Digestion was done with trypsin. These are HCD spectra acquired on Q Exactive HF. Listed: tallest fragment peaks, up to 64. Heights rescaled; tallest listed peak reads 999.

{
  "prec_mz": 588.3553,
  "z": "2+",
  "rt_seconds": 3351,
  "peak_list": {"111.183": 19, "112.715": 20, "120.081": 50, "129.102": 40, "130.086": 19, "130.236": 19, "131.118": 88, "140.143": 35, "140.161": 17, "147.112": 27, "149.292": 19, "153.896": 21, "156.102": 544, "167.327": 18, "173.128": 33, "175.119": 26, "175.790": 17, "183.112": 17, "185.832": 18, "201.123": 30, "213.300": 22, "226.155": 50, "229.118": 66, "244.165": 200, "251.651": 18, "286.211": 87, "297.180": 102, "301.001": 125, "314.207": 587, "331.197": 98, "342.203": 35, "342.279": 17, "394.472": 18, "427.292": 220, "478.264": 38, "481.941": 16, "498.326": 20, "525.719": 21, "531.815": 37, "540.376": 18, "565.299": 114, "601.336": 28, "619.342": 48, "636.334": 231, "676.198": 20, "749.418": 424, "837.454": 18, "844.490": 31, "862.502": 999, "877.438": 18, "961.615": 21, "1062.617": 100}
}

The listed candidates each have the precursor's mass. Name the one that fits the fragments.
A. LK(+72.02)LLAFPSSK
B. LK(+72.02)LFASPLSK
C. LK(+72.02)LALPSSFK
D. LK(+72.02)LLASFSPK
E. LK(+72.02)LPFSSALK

Answer: D
Matched b and y ions stand at 10 for A, 7 for B, 9 for C, 13 for D and 7 for E.

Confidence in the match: very likely
Assigned peaks: y1+ at 147.11; y2+ at 244.17; y3+ at 331.20; y4+ at 478.26; y5+ at 565.30; y6+ at 636.33; y7+ at 749.42; y8+ at 862.50; y9+ at 1062.62; y9++ at 531.82; b2+ at 314.21; b3+ at 427.29; b4+ at 540.38; y1-H2O+ at 129.10; y1-NH3+ at 130.09; y2-H2O+ at 226.16; y8-H2O+ at 844.49; b2-NH3+ at 297.18; a2+ at 286.21; int K(+72.02)LLA at 498.33; imm(F) at 120.08